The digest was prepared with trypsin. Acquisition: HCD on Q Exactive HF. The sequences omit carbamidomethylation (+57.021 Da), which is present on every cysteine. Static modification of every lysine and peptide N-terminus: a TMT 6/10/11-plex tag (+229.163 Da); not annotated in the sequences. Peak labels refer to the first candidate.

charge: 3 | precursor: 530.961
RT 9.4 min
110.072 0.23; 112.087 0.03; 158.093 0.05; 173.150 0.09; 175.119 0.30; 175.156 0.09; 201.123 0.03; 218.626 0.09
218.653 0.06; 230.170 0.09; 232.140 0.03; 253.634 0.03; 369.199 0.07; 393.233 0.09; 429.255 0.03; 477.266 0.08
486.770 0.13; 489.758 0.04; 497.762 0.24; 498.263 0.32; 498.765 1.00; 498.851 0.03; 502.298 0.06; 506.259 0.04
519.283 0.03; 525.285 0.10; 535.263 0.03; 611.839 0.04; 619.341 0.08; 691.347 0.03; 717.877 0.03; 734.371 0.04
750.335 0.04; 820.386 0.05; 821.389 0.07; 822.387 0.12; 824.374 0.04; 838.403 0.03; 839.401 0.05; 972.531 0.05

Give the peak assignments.
ion	m/z
Imm-H	110.072
Imm-R-NH3	112.087
y1-NH3	158.093
y1	175.119
intact tag	230.170
y2	232.140
y4 2+	253.634
y3	369.199
b5 2+	429.255
b6 2+	486.770
y4	506.259
precursor-NH3 3+	525.285
b8 2+	611.839
y5	619.341
y6	734.371
b6	972.531

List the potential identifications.
RLTQEDLHHGR
ID confidence: 0.99

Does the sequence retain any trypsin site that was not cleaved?
The enzyme failed to cut after R1, giving a count of 1.

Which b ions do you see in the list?
b5, b6 and b8.

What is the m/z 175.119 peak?
At m/z 175.119: y1, corresponding to the last residue (R), charge 1+.